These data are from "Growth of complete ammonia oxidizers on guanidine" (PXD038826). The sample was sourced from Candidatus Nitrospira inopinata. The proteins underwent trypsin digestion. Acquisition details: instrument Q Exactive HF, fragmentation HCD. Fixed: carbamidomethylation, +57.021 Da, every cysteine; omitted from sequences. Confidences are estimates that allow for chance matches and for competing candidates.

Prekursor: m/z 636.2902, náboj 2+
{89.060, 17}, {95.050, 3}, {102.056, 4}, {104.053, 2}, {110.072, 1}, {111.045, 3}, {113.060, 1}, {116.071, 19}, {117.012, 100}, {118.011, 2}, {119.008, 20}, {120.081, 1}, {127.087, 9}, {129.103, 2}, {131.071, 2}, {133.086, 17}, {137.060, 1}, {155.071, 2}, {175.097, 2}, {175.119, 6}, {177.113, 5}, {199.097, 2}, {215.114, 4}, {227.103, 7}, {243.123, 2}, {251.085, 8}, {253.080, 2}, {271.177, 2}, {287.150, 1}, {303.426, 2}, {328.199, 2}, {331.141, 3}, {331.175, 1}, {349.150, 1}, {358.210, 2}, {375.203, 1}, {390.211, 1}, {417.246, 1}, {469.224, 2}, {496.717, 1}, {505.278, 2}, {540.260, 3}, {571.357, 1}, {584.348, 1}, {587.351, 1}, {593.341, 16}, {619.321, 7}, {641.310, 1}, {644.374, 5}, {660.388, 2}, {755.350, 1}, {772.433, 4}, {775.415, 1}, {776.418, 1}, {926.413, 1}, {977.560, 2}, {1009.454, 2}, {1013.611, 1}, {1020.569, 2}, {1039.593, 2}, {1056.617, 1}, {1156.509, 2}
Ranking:
- MTVHATNNGTEP, probability 90%
Mods: none; Molecular formula: C51H82N16O20S; Intensity explained: 14%; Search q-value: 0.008; Specificity: one end was not made by the enzyme; Order not shown by the fragments: M1-H4, N8-G9, T10-E11
Ion assignments: 102.056 (immonium E), 104.053 (immonium M), 110.072 (immonium H), 116.071 (y(1)), 227.103 (y(2)-H2O), 469.224 (b(4)), 540.260 (b(5)), 641.310 (b(6)), 755.350 (b(7)), 926.413 (b(9)), 1009.454 (b(10)-H2O), 1156.509 (b(11))